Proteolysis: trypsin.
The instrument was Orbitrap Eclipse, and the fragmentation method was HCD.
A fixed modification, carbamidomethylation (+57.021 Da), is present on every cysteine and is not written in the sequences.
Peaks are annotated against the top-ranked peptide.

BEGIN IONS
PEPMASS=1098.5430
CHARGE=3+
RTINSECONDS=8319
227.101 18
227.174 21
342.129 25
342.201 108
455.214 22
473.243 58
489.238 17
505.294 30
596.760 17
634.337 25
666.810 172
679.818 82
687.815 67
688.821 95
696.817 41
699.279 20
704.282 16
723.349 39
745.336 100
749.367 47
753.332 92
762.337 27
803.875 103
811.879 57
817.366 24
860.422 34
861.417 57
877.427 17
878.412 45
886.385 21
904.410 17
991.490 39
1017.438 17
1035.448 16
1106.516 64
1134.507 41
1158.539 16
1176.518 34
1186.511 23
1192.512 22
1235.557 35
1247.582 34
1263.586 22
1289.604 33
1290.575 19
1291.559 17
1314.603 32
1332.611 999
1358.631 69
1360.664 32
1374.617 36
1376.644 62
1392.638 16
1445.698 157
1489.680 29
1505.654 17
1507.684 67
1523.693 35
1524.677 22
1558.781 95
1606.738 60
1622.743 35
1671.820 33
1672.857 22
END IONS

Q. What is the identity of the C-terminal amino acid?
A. K, lysine.

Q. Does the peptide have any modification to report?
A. Yes; oxidation on M13.

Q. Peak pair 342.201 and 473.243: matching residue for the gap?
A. The spacing comes out at 131.042. That corresponds to methionine (M), residue mass 131.040.

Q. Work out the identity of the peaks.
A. 227.101 is int PE, 227.174 is int IL, 342.129 is int PED, 342.201 is b3, 455.214 is int LPED, 473.243 is b4, 505.294 is y5, 634.337 is y6, 666.810 is y12^2+, 699.279 is int PEDIED, 704.282 is int PYQGEE, 723.349 is y13^2+, 749.367 is y7, 861.417 is b7, 878.412 is y8, 991.490 is y9, 1106.516 is y10, 1176.518 is b10, 1235.557 is y11, 1289.604 is b11, 1314.603 is y12-H2O, 1332.611 is y12, 1358.631 is b12-H2O, 1376.644 is b12, 1445.698 is y13, 1505.654 is b13-H2O, 1558.781 is y14, 1622.743 is b14, 1671.820 is b15-CH4SO

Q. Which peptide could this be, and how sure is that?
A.
  VLEMPYQGEELSM[+15.9949]VILLPEDIEDESTGLK [probable, 85%]
  VLEM[+15.9949]PYQGEELSMVILLPEDIEDESTGLK [outside chance, 5%]

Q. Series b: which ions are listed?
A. b3, b4, b7, b10, b11, b12 and b14.